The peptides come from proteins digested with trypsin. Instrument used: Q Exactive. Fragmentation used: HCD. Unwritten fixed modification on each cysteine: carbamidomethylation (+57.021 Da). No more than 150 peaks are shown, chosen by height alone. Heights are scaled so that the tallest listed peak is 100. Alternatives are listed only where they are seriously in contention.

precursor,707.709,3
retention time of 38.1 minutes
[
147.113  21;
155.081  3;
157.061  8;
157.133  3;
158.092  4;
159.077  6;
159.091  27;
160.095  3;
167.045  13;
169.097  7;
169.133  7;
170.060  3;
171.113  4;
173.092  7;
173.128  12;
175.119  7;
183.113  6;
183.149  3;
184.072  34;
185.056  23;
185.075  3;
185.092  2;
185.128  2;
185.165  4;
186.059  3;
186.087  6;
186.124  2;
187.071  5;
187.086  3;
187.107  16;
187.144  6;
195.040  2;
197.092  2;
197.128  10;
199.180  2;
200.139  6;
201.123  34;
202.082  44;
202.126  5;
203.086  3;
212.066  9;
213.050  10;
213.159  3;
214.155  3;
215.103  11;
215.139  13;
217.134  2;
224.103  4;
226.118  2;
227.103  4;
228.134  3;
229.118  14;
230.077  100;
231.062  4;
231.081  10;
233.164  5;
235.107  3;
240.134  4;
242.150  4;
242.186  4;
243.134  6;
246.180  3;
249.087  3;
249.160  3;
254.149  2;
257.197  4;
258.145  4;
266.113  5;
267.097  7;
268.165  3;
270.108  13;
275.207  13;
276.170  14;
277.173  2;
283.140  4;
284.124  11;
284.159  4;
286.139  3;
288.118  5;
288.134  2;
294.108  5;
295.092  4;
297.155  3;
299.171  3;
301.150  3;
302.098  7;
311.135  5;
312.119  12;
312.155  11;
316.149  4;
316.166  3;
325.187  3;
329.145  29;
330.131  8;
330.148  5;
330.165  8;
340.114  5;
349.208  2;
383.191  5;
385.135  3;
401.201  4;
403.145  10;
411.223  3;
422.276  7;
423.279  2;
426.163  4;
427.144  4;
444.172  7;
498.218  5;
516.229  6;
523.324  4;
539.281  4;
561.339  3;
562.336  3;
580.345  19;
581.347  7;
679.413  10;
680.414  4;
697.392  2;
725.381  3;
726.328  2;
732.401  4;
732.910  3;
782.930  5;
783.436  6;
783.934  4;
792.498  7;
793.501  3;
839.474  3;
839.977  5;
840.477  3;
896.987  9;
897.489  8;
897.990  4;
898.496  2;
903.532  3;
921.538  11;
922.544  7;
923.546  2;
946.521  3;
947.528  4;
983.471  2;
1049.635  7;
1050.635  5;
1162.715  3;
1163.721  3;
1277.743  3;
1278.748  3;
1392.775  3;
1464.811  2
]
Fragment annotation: 230.077 b2, 202.082 a2, 201.123 int. DL-CO, 329.145 b3, 147.113 y1, 580.345 y5, 187.107 int. DV-CO, 229.118 int. DL, 276.170 int. FK, 270.108 int. TAD-H2O, 215.139 int. LT, 275.207 y2, 312.119 b3-NH3, 215.103 int. DV, 921.538 y8, 312.155 int. DLT-H2O, 213.050 b2-NH3, 197.128 int. LT-H2O, 403.145 int. TADD, 231.081 b2 M+1, 679.413 y6, 896.987 y16(2+), 212.066 b2-H2O, 897.489 y16(2+) M+1, 330.165 int. DLT, 330.131 int. DVD, 302.098 int. ADD, 444.172 b4, 173.092 int. TA, 1049.635 y9, 792.498 y7, 422.276 y3, 922.544 y8 M+1, 581.347 y5 M+1, 783.436 y14(2+) M+1, 243.134 int. EL, 159.077 int. GT, 187.144 int. LT-CO, 782.930 y14(2+), 187.071 int. AD, 839.977 y15(2+) M+1, 311.135 b3-H2O, 1050.635 y9 M+1, 288.118 int. TAD, 330.148 b3 M+1, 202.126 int. DL-CO M+1, 897.990 y16(2+) M+2, 783.934 y14(2+) M+2, 240.134 int. KE-H2O, 258.145 int. KE, 680.414 y6 M+1, 401.201 int. DLTA, 427.144 b4-NH3, 185.165 int. LV-CO, 523.324 y4, 231.062 int. DD, 732.401 y13(2+), 257.197 y2-H2O, 242.186 int. LK, 426.163 b4-H2O, 203.086 a2 M+1, 1162.715 y10, 301.150 a3, 946.521 y17(2+), 155.081 int. TA-H2O, 562.336 y5-H2O, 1392.775 y12, 839.474 y15(2+), 1163.721 y10 M+1, 793.501 y7 M+1, 903.532 y8-H2O, 1277.743 y11, 213.159 int. LV, 1278.748 y11 M+1, 840.477 y15(2+) M+2, 923.546 y8 M+2, 898.496 y16(2+) M+3, 423.279 y3 M+1, 277.173 int. FK M+1
Possible identities:
  NDVDLTADDLKELVGTFKK (confidence 0.99)
Mods: none
Chemical formula: C93H153N23O33
Explained intensity: 66%
Backbone bonds with an ion: 17 of 18
Neutral mass: 2120.105 Da